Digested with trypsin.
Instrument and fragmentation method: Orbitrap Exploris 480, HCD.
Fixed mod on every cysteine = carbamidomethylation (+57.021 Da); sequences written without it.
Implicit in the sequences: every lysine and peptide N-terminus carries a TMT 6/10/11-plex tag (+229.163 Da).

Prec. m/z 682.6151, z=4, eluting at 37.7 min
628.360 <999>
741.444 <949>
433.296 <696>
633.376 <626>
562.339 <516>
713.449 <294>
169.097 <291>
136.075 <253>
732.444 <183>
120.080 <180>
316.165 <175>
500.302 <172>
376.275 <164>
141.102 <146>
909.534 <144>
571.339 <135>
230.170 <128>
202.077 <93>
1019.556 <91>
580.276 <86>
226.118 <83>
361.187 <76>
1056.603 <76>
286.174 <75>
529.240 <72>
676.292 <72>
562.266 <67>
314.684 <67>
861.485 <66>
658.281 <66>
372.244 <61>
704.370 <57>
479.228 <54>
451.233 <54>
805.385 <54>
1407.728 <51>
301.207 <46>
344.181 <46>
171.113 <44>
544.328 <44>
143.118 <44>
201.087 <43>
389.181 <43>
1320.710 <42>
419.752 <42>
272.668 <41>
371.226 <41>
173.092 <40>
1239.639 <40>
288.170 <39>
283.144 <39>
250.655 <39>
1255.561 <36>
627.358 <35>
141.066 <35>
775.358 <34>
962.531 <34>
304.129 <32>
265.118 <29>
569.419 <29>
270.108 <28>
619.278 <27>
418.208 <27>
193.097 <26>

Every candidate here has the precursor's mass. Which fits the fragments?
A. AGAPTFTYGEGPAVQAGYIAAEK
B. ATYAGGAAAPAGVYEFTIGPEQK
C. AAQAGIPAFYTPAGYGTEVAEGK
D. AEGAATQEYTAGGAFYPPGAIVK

Answer C: AAQAGIPAFYTPAGYGTEVAEGK.

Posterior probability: 99%
Peak annotations: 120.080 imm. F; 136.075 imm. Y; 141.102 internal PA-CO; 143.118 internal GI-CO; 169.097 internal PA; 171.113 internal GI; 173.092 internal AE-CO; 201.087 internal AE; 226.118 internal PAG; 230.170 whole tag; 265.118 internal YT; 272.668 y(3)-H2O 2+; 301.207 b(1); 316.165 internal PAF; 372.244 b(2); 376.275 y(1); 389.181 internal PAGY; 433.296 y(2); 479.228 internal PAFY; 500.302 b(3); 544.328 y(3)-H2O; 562.339 y(3); 571.339 b(4); 580.276 internal PAFYT; 628.360 b(5); 633.376 y(4); 704.370 y(12) 2+; 713.449 a(6); 732.444 y(5); 741.444 b(6); 861.485 y(6); 909.534 b(8); 962.531 y(7); 1019.556 y(8); 1056.603 b(9); 1239.639 y(10); 1320.710 b(11); 1407.728 y(12)